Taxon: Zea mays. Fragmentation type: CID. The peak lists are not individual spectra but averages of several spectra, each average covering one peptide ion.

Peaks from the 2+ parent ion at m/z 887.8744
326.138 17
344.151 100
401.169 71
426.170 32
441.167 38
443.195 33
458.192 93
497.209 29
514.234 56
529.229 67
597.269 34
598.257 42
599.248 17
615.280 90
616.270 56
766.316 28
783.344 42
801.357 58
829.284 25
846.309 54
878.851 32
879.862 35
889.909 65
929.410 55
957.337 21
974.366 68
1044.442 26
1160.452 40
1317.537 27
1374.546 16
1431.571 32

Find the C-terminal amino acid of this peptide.
Asparagine, i.e. N.

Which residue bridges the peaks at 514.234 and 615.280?
The step is 101.046; threonine (T) has residue mass 101.048 and matches it.

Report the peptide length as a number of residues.
Its length is 16 residues.

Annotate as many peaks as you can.
344.151: y_3 +PNN
401.169: y_4 +G
458.192: y_5 +G
529.229: y_6 +A
846.309: y_9 +DDS
974.366: y_10 +Q
1160.452: y_11 +W
443.195: b_3 +QWQ
514.234: b_4 +A
615.280: b_5 +T
801.357: b_6 +W
929.410: b_7 +Q
1044.442: b_8 +D
1317.537: b_11 +DSA
1374.546: b_12 +G
1431.571: b_13 +G
326.138: y_3-H2O
441.167: y_5-NH3
829.284: y_9-NH3
957.337: y_10-NH3
426.170: b_3-NH3
497.209: b_4-NH3
597.269: b_5-H2O
598.257: b_5-NH3
783.344: b_6-H2O
878.851: p-H2O²⁺

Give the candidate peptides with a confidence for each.
QWQATWQDDSAGGPNN (98%)

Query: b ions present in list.
b3, b4, b5, b6, b7, b8, b11, b12 and b13.

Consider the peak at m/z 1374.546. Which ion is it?
Ion b_12 is the peak at m/z 1374.546: the first 12 residues (QWQATWQDDSAG), charge 1+.

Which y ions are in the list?
y3, y4, y5, y6, y9, y10 and y11.